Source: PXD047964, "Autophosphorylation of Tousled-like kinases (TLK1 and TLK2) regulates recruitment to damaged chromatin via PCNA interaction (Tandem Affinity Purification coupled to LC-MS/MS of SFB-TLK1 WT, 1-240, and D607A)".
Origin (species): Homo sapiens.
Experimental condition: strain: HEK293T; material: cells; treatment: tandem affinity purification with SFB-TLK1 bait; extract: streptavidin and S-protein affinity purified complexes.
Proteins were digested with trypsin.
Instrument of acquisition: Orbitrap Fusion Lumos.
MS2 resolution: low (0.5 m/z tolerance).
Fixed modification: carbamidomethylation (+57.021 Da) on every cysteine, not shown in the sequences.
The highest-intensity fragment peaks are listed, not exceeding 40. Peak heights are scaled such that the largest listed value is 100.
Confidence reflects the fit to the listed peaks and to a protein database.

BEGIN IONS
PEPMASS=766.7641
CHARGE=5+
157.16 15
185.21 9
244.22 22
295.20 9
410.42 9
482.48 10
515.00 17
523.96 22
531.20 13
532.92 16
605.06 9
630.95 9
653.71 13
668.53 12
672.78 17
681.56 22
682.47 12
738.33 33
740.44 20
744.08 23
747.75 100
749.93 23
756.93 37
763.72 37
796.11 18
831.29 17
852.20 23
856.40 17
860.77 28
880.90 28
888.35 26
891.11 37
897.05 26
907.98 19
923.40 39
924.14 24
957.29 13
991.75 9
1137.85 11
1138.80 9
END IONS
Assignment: SPQNSHSHSTPSSSVRPNS(+79.97)PSPTALAFGDHPIVQPK as its M+1 isotope
Confidence in the match: 25%
Could also be: SPQNSHSHST(+79.97)PSSSVRPNSPSPTALAFGDHPIVQPK as its M+1 isotope (confidence 20%); SPQNSHSHSTPSSSVRPNSPS(+79.97)PTALAFGDHPIVQPK as its M+1 isotope (confidence 10%); S(+79.97)PQNSHSHSTPSSSVRPNSPSPTALAFGDHPIVQPK as its M+1 isotope (confidence 5%)
Same sequence; the site is what is uncertain.
Fragment ions for the leading candidate: y2 +PK (244.22); y6 (681.56); y10 (1137.85); y11++ +A (605.06); y15++ (796.11); y17++ +PS (888.35); b2 +SP (185.21); b7 (738.33); b3-H2O (295.20); a2 or b3++ (157.16); y6 iso1 (682.47); y10 iso1 (1138.80)